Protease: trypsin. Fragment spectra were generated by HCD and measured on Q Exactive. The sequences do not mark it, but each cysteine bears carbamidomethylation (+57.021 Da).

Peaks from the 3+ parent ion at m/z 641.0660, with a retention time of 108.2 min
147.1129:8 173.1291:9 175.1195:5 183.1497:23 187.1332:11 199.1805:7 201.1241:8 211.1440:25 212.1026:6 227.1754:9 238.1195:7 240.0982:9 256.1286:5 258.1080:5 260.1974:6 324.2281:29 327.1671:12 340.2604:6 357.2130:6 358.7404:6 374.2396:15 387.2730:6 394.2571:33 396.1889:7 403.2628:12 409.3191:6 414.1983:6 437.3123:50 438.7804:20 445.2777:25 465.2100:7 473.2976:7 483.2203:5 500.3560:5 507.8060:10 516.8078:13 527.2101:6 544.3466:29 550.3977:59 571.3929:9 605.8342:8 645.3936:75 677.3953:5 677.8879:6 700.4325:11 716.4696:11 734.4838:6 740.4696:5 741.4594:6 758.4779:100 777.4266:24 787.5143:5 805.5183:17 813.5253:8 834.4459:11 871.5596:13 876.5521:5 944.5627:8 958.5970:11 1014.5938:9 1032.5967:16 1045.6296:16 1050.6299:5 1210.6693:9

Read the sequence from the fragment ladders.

The precursor, m/z 641.0660 with charge state 3+, has neutral mass 1920.176 Da.

The y series goes from the C-terminus, and its starting value is water plus a proton (19.018):
y1 147.1129: +128.0951 = K
y2 260.1974: +113.0845 = L/I
y3 374.2396: +114.0422 = N
y4 445.2777: +71.0381 = A
y5 544.3466: +99.0689 = V
y6 645.3936: +101.0470 = T
y7 758.4779: +113.0843 = L/I
y8 871.5596: +113.0817 = L/I
y9 958.5970: +87.0374 = S
y10 1045.6296: +87.0326 = S
From the last y ion up to MH+: 875.55 = a gap, not read here

b ladder from the N-terminus, baseline proton = 1.007:
b2 211.1440: +210.1367 = possibly L/I + P (order not shown)
b3 324.2281: +113.0841 = L/I
b4 437.3123: +113.0842 = L/I
b5 550.3977: +113.0854 = L/I
b7 734.4838: +184.0861 = possibly P + S (order not shown)
b8 805.5183: +71.0345 = A
b9 876.5521: +71.0338 = A
b11 1050.6299: +174.0778 = maybe S + S

Partial sequence: [210.1367 Da]LLL[184.0861 Da]AASSLLTVANLK. L stands for leucine or isoleucine, which have the same mass.

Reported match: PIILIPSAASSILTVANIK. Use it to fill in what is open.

Gap 210.1367 -> PI (210.137)
Gap 184.0861 -> PS (184.085)
Its calculated mass is 1920.166 Da, and the precursor gives 1920.176.

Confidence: secure, 99%
Peak labels: y1 (147.11), int(SI-CO) (173.13), a2 (183.15), int(II-CO) (199.18), int(SI) (201.12), b2 (211.14), int(II) (227.18), int(PSA-H2O) (238.12), int(PSA) (256.13), y2 (260.20), b3 (324.23), int(PSAA) (327.17), int(IIL) (340.26), y3-NH3 (357.21), y3 (374.24), a4 (409.32), int(PSAAS) (414.20), b4 (437.31), y4 (445.28), y5 (544.35), b5 (550.40), y6 (645.39), y14-H2O++ (677.40), y14-NH3++ (677.89), b7-H2O (716.47), b7 (734.48), y7-H2O (740.47), y7 (758.48), b8-H2O (787.51), b8 (805.52), y8 (871.56), b9 (876.55), y9 (958.60), y10 (1045.63), b11 (1050.63)